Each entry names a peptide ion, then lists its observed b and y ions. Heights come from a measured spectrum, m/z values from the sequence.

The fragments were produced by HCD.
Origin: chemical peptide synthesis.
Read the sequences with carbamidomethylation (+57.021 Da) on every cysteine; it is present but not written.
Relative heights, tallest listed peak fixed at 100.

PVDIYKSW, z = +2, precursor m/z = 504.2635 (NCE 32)
197.128 / 63 [b2]
205.097 / 44 [y1]
292.129 / 61 [y2]
312.155 / 100 [b3]
402.219 / 13 [b7++]
420.224 / 64 [y3]
425.239 / 22 [b4]
583.287 / 32 [y4]
588.303 / 9 [b5]
696.372 / 12 [y5]
716.398 / 4 [b6]
803.430 / 6 [b7]
811.398 / 54 [y6]
910.467 / 28 [y7]

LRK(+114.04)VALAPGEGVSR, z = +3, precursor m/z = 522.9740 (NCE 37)
175.119 / 8 [y1]
262.151 / 4 [y2]
270.192 / 2 [b2]
341.722 / 3 [b5++]
351.182 / 49 [y7++]
361.219 / 1 [y3]
386.701 / 2 [y8++]
398.264 / 2 [b6++]
418.241 / 26 [y4]
433.782 / 1 [b7++]
512.330 / 3 [b3]
547.283 / 16 [y5]
604.305 / 73 [y6]
611.399 / 7 [b4]
682.436 / 22 [b5]
701.358 / 100 [y7]
772.395 / 11 [y8]
795.520 / 17 [b6]
866.557 / 25 [b7]
885.479 / 2 [y9]
956.516 / 1 [y10]

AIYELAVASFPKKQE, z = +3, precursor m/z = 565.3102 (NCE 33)
148.060 / 4 [y1]
185.128 / 79 [b2]
276.119 / 11 [y2]
315.184 / 8 [y5++]
348.192 / 11 [b3]
388.719 / 4 [y6++]
404.214 / 25 [y3]
432.235 / 7 [y7++]
467.753 / 26 [y8++]
477.234 / 46 [b4]
517.287 / 33 [y9++]
532.309 / 8 [y4]
552.806 / 44 [y10++]
590.318 / 1 [b5]
609.348 / 76 [y11++]
629.362 / 100 [y5]
661.356 / 1 [b6]
673.869 / 33 [y12++]
755.401 / 57 [y13++]
776.430 / 22 [y6]
863.462 / 43 [y7]
918.493 / 2 [b9]
934.499 / 81 [y8]
1033.568 / 34 [y9]
1104.605 / 23 [y10]
1217.689 / 9 [y11]
1346.731 / 1 [y12]

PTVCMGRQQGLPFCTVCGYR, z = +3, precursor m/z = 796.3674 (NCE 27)
175.119 / 3 [y1]
199.108 / 18 [b2]
298.176 / 5 [b3]
338.182 / 1 [y2]
395.204 / 4 [y3]
401.689 / 2 [b7++]
458.207 / 5 [b4]
529.747 / 8 [b9++]
531.728 / 1 [y8++]
555.234 / 10 [y4]
558.258 / 48 [b10++]
580.255 / 62 [y9++]
589.247 / 2 [b5]
614.800 / 22 [b11++]
636.797 / 4 [y10++]
654.303 / 8 [y5]
663.326 / 4 [b12++]
736.860 / 2 [b13++]
755.350 / 15 [y6]
802.370 / 2 [b7]
816.876 / 1 [b14++]
871.417 / 3 [y14++]
899.927 / 18 [y15++]
915.381 / 30 [y7]
930.428 / 3 [b8]
965.448 / 18 [y16++]
1045.463 / 55 [y17++]
1058.487 / 3 [b9]
1062.450 / 18 [y8]
1094.997 / 51 [y18++]
1115.508 / 11 [b10]
1145.521 / 35 [y19++]
1159.502 / 100 [y9]
1228.593 / 45 [b11]
1272.586 / 1 [y10]
1329.608 / 5 [y11]

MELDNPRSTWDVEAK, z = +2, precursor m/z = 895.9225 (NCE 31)
147.113 / 41 [y1]
218.150 / 96 [y2]
261.090 / 42 [b2]
347.193 / 30 [y3]
374.174 / 9 [b3]
446.261 / 51 [y4]
489.201 / 12 [b4]
561.288 / 11 [y5]
594.804 / 9 [y10++]
603.244 / 8 [b5]
615.782 / 2 [b10++]
651.826 / 47 [y11++]
673.296 / 40 [b11++]
709.339 / 8 [y12++]
722.830 / 10 [b12++]
747.367 / 3 [y6]
765.881 / 37 [y13++]
787.351 / 9 [b13++]
822.870 / 2 [b14++]
830.402 / 7 [y14++]
848.415 / 2 [y7]
856.398 / 8 [b7]
935.447 / 6 [y8]
943.430 / 4 [b8]
1044.478 / 8 [b9]
1188.601 / 15 [y10]
1230.557 / 10 [b10]
1302.644 / 8 [y11]
1345.584 / 100 [b11]
1417.671 / 6 [y12]
1444.653 / 26 [b12]
1530.755 / 5 [y13]
1573.695 / 55 [b13]
1644.732 / 20 [b14]

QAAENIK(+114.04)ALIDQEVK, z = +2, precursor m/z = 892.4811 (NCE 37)
147.113 / 45 [y1]
200.103 / 49 [b2]
246.181 / 61 [y2]
271.140 / 43 [b3]
375.224 / 17 [y3]
503.282 / 53 [y4]
514.226 / 11 [b5]
618.309 / 82 [y5]
731.393 / 57 [y6]
844.477 / 74 [y7]
915.515 / 100 [y8]
1157.652 / 65 [y9]
1270.737 / 15 [y10]

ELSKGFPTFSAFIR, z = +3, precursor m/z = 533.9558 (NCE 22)
175.119 / 3 [y1]
243.134 / 5 [b2]
253.658 / 3 [y4++]
288.203 / 7 [y2]
297.174 / 14 [y5++]
370.708 / 27 [y6++]
380.205 / 3 [b7++]
430.729 / 5 [b8++]
435.271 / 41 [y3]
469.758 / 24 [y8++]
504.263 / 3 [b9++]
506.309 / 44 [y4]
547.779 / 3 [b10++]
593.341 / 100 [y5]
662.351 / 8 [b6]
679.367 / 20 [y12++]
740.409 / 39 [y6]
841.457 / 8 [y7]
860.451 / 12 [b8]
1007.520 / 2 [b9]

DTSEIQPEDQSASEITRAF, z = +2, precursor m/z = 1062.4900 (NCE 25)
217.082 / 17 [b2]
393.224 / 11 [y3]
433.157 / 93 [b4]
494.272 / 25 [y4]
546.241 / 85 [b5]
607.356 / 17 [y5]
674.299 / 51 [b6]
725.844 / 32 [y13++]
736.399 / 6 [y6]
789.873 / 25 [y14++]
823.431 / 17 [y7]
846.415 / 10 [y15++]
894.468 / 10 [y8]
954.453 / 6 [y17++]
979.951 / 8 [b18++]
981.500 / 22 [y9]
1109.559 / 12 [y10]
1224.585 / 9 [y11]
1450.681 / 100 [y13]
1578.740 / 10 [y14]

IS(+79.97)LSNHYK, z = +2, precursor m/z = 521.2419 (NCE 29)
147.113 / 52 [y1]
281.090 / 24 [b2]
310.176 / 39 [y2]
447.235 / 27 [y3]
561.278 / 21 [y4]
648.310 / 100 [y5]
761.394 / 47 [y6]
928.392 / 28 [y7]

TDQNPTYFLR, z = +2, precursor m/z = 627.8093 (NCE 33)
175.119 / 10 [y1]
217.082 / 15 [b2]
288.203 / 6 [y2]
345.140 / 12 [b3]
398.721 / 11 [y6++]
435.271 / 15 [y3]
459.183 / 8 [b4]
598.335 / 11 [y4]
699.382 / 10 [y5]
796.435 / 100 [y6]
910.478 / 29 [y7]
1038.537 / 7 [y8]

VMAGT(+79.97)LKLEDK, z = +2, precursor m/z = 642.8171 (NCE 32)
147.113 / 56 [y1]
231.116 / 100 [b2]
262.140 / 45 [y2]
302.153 / 12 [b3]
492.244 / 17 [y8++]
504.266 / 43 [y4]
527.763 / 55 [y9++]
593.283 / 45 [y10++]
632.361 / 39 [y5]
745.445 / 34 [y6]
983.481 / 21 [y8]
1023.494 / 11 [b9]
1054.518 / 75 [y9]

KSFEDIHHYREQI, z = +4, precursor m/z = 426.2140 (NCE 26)
132.102 / 29 [y1]
216.134 / 9 [b2]
363.203 / 22 [b3]
365.861 / 15 [y8+++]
423.217 / 8 [y6++]
481.565 / 16 [b11+++]
491.746 / 33 [y7++]
492.245 / 33 [b4]
496.241 / 8 [y11+++]
524.251 / 100 [b12+++]
525.251 / 15 [y12+++]
548.288 / 14 [y8++]
605.802 / 34 [y9++]
607.272 / 46 [b5]
670.323 / 23 [y10++]
720.356 / 7 [b6]
845.426 / 11 [y6]
857.415 / 8 [b7]